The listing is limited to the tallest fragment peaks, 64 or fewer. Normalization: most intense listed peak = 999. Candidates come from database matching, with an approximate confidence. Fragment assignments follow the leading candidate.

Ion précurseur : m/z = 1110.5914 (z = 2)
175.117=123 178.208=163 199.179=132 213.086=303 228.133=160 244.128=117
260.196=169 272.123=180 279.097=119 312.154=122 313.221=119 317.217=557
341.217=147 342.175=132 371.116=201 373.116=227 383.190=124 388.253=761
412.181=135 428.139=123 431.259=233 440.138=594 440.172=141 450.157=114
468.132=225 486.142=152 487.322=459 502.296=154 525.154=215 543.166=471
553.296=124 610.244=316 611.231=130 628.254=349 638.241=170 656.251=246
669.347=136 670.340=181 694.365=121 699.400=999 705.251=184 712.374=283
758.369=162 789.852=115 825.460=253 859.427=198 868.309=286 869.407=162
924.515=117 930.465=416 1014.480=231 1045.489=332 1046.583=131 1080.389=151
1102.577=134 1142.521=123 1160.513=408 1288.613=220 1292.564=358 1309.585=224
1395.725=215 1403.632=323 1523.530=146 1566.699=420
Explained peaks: {"260.196": "y2", "431.259": "y4", "502.296": "y5", "1395.725": "y13", "341.217": "b3", "712.374": "b6", "825.460": "b7", "694.365": "b6-18", "199.179": "a2", "313.221": "a3"}
Sequence: LLNFSHIVSHNLNTQAGNIK (0.90)
PTMs: none | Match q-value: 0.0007 | Taxon: Flavobacterium johnsoniae | Observed mass: 2219.168 Da

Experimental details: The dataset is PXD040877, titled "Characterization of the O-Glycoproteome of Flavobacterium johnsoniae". The sample comes from Flavobacterium johnsoniae UW101. Experimental condition: strain: UW101; material: soluble fraction; extract: SDS-PAGE gel bands, trypsin digest. Protein digestion was performed with trypsin. Run on Orbitrap Fusion Lumos.